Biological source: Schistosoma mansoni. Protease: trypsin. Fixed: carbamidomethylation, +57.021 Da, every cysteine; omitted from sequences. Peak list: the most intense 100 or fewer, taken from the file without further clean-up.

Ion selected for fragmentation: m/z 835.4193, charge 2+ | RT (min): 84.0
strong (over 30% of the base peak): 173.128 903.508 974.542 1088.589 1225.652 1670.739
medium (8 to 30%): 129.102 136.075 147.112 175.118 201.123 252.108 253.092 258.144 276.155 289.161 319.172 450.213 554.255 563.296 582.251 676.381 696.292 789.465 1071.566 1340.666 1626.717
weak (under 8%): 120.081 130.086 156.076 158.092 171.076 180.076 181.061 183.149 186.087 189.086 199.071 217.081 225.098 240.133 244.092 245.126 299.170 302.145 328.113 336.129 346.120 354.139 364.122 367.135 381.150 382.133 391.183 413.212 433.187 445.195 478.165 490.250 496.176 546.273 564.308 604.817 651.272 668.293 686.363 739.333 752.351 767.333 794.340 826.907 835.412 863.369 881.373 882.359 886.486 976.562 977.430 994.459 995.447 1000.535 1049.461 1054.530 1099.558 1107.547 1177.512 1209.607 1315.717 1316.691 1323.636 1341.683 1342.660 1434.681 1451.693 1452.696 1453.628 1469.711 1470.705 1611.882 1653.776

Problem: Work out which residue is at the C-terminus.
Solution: Arginine, written R.

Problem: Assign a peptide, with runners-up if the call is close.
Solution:
  SIEDHNANLIIMGSR	99%

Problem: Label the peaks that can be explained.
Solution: y1-NH3 158.092, a2 173.128, y1 175.118, int(NA) 186.087, b2 201.123, int(DH-CO) 225.098, y2-NH3 245.126, int(HN) 252.108, int(DH) 253.092, int(ANL) 299.170, y3-NH3 302.145, y3 319.172, int(EDH-H2O) 364.122, int(DHN) 367.135, int(EDH) 382.133, int(NANL) 413.212, y4-NH3 433.187, b4 445.195, y4 450.213, int(EDHN) 496.176, y5-NH3 546.273, a5 554.255, y5 563.296, b5 582.251, y11-NH3(2+) 604.817, y6 676.381, b6 696.292, a7 739.333, b7 767.333, y7 789.465, precursor-NH3(2+) 826.907, b8-H2O 863.369, b8 881.373, y8-NH3 886.486, y8 903.508, y9 974.542, b9-NH3 977.430, b9 994.459, y10-NH3 1071.566, y10 1088.589, b10 1107.547, y11 1225.652, y12-NH3 1323.636, y12 1340.666, y13-H2O 1451.693, y13-H2O iso1 1452.696, y13 1469.711, y13 iso1 1470.705

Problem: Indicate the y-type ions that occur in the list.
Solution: y1, y3, y4, y5, y6, y7, y8, y9, y10, y11, y12 and y13.

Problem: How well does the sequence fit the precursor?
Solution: The calculated m/z comes out at 835.4200, for an error of -0.8 ppm.